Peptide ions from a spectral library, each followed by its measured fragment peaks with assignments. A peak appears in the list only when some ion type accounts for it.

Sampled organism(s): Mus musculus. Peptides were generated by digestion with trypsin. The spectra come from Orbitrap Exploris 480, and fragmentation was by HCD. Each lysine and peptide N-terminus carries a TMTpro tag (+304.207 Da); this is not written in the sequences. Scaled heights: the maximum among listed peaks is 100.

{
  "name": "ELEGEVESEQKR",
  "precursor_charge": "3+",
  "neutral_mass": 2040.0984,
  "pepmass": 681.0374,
  "mzs": [175.118, 305.213, 368.242, 434.256, 476.280, 547.338, 676.382, 718.448, 733.402, 747.883, 862.443, 943.493, 951.551, 1063.571, 1080.591, 1090.554, 1179.661, 1365.725, 1494.769],
  "intensities": [25, 19, 8, 22, 9, 13, 20, 8, 14, 7, 34, 100, 8, 8, 14, 10, 9, 15, 12],
  "label": ["y1+", "cleaved tag", "y3++", "b1+", "y5++", "b2+", "b3+", "y3-NH3+", "b4+", "y10++", "b5+", "b6-H2O+", "y5+", "y6-NH3+", "y6+", "b7+", "y7+", "y9+", "y10+"]
}
Estimated confidence: 99%